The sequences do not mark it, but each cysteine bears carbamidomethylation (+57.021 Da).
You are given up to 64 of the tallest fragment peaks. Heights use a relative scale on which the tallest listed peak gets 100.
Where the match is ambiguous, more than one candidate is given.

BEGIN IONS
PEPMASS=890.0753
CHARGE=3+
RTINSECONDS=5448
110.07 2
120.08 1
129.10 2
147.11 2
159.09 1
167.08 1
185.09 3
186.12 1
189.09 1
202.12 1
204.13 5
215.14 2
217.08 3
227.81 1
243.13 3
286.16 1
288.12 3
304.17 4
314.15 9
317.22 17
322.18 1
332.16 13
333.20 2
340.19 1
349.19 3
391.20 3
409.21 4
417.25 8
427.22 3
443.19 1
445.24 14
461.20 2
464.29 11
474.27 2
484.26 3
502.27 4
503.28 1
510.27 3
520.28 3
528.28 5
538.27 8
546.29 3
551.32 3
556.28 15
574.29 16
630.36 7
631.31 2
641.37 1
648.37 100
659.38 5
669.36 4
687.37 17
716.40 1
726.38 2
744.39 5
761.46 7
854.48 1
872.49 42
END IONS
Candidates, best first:
1. SEAVDKIQSTLHCCGVTNYGDWK | 60%
Measured neutral mass: 2667.204 Da
Peak identities: y1 = 147.11; y2 = 333.20; b2 = 217.08; b3 = 288.12; y1-H2O = 129.10; b8-H2O++ = 427.22; a2 = 189.09; imm. H = 110.07; imm. W = 159.09

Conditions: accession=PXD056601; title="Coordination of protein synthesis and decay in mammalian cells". The material is from Mus musculus. The study asks how changes in global protein synthesis rates alter protein degradation and dilution rates in mammalian cells. It combines live-cell imaging and modelling with label-free proteomics of mouse fibroblasts (NIH/3T3) and mouse embryonic stem cells (CGR8) treated with cycloheximide or DMSO vehicle. The digestion used trypsin. Spectra from Orbitrap Exploris 480, fragmentation method HCD.